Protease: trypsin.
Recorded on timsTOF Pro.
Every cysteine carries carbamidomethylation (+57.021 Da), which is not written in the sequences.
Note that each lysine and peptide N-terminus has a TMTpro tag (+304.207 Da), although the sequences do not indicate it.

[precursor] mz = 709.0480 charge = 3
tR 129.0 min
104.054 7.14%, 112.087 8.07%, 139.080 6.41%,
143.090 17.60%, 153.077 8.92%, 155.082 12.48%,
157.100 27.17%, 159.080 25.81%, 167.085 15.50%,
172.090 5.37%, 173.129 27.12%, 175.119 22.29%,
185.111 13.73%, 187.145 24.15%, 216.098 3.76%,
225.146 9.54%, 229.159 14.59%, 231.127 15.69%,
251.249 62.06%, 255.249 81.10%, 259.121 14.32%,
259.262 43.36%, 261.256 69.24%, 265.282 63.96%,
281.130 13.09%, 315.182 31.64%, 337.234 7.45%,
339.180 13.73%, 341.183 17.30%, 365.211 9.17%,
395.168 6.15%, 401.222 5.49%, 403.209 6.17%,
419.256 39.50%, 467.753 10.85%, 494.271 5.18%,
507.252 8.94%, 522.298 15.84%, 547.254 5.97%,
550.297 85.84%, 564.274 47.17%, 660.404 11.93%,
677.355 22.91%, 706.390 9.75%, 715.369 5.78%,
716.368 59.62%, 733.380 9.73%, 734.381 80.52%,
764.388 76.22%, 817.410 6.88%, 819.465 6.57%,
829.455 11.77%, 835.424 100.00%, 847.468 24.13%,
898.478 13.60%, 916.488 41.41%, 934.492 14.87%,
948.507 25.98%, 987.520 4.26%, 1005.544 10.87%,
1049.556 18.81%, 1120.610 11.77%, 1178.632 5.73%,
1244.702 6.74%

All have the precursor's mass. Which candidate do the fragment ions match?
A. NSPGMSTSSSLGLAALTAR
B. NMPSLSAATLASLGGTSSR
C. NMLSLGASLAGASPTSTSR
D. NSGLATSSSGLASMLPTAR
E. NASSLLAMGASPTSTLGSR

B, namely NMPSLSAATLASLGGTSSR. How many b and y ions match? 3 for A, 15 for B, 3 for C, 2 for D and 2 for E.

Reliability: 99%
Fragment annotation:
  835.424 y9
  550.297 b2
  734.381 b4
  764.388 y8
  716.368 b4-H2O
  564.274 y6
  916.488 b6-H2O
  419.256 b1
  948.507 y10
  847.468 b5
  677.355 y7
  175.119 y1
  1049.556 y11
  522.298 a2
  934.492 b6
  339.180 y7++
  829.455 b5-H2O
  1005.544 b7
  706.390 a4
  507.252 y5
  112.087 imm R-NH3
  104.054 imm M
  817.410 y9-H2O
  819.465 a5
  987.520 b7-H2O
  216.098 internal-GGT